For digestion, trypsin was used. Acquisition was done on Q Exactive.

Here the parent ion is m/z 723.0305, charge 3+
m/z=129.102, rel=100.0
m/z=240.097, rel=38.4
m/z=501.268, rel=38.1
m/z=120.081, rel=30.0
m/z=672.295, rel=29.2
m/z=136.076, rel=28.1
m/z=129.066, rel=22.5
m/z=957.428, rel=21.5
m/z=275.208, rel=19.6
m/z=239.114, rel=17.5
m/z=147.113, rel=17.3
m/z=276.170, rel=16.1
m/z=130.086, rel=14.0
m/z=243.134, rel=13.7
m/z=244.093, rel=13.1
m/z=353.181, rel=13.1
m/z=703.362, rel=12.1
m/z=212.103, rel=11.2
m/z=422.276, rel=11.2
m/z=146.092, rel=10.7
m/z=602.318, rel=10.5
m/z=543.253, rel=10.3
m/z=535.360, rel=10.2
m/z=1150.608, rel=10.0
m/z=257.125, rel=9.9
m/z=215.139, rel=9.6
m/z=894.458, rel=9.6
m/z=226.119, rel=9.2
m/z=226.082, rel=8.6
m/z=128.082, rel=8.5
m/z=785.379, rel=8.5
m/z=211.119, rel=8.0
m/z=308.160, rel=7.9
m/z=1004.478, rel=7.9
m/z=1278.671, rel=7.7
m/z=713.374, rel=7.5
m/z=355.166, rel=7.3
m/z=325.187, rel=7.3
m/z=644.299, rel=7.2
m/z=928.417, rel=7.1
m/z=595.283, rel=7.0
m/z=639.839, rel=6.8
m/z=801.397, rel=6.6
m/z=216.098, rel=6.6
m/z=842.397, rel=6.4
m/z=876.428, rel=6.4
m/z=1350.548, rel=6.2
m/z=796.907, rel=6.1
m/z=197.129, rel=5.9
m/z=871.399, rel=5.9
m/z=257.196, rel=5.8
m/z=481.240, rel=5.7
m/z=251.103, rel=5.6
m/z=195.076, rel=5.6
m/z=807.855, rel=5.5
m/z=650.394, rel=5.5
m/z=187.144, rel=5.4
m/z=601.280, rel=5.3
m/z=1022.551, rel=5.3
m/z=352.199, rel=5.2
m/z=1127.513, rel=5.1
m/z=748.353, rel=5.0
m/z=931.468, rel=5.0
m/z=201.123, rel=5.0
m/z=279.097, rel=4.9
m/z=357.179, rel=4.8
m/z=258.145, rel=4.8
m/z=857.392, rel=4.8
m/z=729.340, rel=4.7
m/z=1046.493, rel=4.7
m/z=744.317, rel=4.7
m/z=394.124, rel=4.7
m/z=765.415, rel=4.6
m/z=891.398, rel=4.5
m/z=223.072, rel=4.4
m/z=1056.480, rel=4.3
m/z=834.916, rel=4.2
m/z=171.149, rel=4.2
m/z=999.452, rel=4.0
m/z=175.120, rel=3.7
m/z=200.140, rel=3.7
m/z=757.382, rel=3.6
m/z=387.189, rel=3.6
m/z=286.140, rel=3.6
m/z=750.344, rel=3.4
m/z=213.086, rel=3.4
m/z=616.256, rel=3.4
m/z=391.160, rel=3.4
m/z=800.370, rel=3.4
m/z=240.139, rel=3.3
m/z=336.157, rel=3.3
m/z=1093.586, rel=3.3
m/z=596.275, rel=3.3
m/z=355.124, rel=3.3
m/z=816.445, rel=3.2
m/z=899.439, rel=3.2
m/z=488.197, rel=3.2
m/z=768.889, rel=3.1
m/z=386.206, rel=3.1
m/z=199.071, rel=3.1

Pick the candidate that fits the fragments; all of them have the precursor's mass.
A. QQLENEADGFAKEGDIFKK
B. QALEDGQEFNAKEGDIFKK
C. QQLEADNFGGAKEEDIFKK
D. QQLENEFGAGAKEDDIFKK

D, which is QQLENEFGAGAKEDDIFKK.

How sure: high, 99%
Assigned peaks: y1+ +K = 147.113; y2+ +K = 275.208; y3+ +F = 422.276; y4+ +I = 535.360; y6+ +DD = 765.415; y7+ +E = 894.458; y8+ +K = 1022.551; y9+ +A = 1093.586; y10+ +G = 1150.608; y12+ +GA = 1278.671; y12++ = 639.839; y13++ +F = 713.374; y15++ +NE = 834.916; y16++ +E = 899.439; b2+ +QQ = 257.125; y1-H2O+ = 129.102; y1-NH3+ = 130.086; y2-H2O+ = 257.196; y11-H2O++ = 602.318; y14-H2O++ = 768.889; b2-H2O+ = 239.114; b2-NH3+ = 240.097; b3-H2O+ = 352.199; b3-NH3+ = 353.181; b4-H2O+ = 481.240; b5-H2O+ = 595.283; b7-H2O+ = 871.399; b8-H2O+ = 928.417; b9-H2O+ = 999.452; b10-H2O+ = 1056.480; b11-H2O+ = 1127.513; b14-H2O++ = 750.344; b15-H2O++ = 807.855; internal LEN = 357.179; internal GAKE = 386.206; internal NEF = 391.160; internal KEDD = 488.197; imm. F = 120.081